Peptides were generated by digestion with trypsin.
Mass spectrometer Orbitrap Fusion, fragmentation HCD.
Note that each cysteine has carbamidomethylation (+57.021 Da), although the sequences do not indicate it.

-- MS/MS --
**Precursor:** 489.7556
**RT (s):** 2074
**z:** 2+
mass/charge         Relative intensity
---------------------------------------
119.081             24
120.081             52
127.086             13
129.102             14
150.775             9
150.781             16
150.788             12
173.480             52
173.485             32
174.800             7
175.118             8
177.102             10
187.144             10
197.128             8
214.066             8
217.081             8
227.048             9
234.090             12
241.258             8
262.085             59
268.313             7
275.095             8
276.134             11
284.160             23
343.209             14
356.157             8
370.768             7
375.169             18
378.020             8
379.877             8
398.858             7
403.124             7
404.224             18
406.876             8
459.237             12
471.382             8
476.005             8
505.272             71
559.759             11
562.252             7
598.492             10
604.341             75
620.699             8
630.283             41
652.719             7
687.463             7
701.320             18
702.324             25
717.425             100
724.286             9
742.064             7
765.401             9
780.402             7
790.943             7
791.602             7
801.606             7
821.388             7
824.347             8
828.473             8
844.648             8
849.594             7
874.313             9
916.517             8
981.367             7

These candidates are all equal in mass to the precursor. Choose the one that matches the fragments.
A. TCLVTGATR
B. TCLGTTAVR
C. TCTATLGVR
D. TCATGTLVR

Chosen: A (TCLVTGATR). b and y ions that find a matching peak: 7 for A, 5 for B, 3 for C and 3 for D.

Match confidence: near certain, 99%
Peak assignments: y1 175.118, a2 234.090, b2 262.085, b3 375.169, y4 404.224, y5 505.272, y6 604.341, y7 717.425